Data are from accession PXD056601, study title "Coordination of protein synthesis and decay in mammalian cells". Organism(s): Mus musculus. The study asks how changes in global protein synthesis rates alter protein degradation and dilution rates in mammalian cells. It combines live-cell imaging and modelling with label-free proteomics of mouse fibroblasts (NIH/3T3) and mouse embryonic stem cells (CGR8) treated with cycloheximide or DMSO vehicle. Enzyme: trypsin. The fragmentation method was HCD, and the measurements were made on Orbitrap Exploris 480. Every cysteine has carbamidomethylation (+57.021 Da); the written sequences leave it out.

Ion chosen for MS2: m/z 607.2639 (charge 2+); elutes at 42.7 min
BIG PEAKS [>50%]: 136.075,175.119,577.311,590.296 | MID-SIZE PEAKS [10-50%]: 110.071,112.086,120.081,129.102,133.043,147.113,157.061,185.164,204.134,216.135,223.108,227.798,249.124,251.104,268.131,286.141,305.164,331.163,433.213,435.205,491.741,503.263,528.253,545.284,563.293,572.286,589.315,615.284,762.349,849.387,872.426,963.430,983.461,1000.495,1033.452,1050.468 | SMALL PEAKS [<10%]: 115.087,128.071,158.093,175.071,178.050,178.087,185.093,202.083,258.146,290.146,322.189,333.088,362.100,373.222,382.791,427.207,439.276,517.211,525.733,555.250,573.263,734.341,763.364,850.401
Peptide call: YSNSFSTHDR
Est. probability: 0.99
Mods: none
Molecular formula: C51H72N16O19
Calculated mass: 1212.5160 Da
Precursor error: -2.2 ppm
Intensity explained: 42%
Protein's organism: Mus musculus
Neutral mass: 1212.513 Da
Interpreted peaks:
| m/z | ion |
|---|---|
| 110.071 | imm. H |
| 112.086 | imm. R-NH3 |
| 120.081 | imm. F |
| 136.075 | imm. Y |
| 158.093 | y1-NH3+ |
| 175.119 | y1+ |
| 202.083 | SN internal |
| 223.108 | a2+ |
| 251.104 | b2+ |
| 290.146 | y2+ |
| 427.207 | y3+ |
| 525.733 | y9++ |
| 528.253 | y4+ |
| 615.284 | y5+ |
| 762.349 | y6+ |
| 849.387 | y7+ |
| 963.430 | y8+ |
| 1050.468 | y9+ |